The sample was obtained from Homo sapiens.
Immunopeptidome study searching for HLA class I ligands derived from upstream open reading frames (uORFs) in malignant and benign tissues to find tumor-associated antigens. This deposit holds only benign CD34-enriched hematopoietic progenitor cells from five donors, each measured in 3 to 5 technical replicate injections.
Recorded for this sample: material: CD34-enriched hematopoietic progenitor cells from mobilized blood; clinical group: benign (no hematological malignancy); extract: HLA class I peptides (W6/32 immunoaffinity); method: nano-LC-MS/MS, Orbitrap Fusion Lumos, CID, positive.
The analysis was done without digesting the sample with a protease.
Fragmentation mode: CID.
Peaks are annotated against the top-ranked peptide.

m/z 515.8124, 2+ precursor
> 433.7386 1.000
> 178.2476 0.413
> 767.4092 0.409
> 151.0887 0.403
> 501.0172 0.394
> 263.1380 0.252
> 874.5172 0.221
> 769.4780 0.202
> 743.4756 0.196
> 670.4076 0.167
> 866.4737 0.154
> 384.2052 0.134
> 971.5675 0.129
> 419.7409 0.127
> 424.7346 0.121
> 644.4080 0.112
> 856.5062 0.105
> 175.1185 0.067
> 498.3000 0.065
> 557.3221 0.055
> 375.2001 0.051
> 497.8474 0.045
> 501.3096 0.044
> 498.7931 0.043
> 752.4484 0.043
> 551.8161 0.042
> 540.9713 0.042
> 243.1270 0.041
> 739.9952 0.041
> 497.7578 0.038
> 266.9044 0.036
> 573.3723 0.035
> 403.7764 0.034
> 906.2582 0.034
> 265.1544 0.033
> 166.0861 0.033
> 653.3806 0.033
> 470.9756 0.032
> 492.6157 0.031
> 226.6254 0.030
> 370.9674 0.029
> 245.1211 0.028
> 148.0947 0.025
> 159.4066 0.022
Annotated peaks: 175.1185 y1+, 573.3723 y5+, 644.4080 y6+, 743.4756 y7+, 874.5172 y8+, 557.3221 b5+, 670.4076 b6+, 769.4780 b7+, 856.5062 b8+, 245.1211 y2-NH3+, 653.3806 b6-NH3+, 752.4484 b7-NH3+
Leading candidate: RMVAVLVSR, probability 0.99
Modified residues: none; Chemical formula: C44H83N15O11S; Calculated monoisotopic mass: 1029.6117 Da; Mass error: -1.4 ppm; Explained intensity: 23%; Source protein: Protein YIPF3 (YIPF3, Q9GZM5); Position in protein: 259-267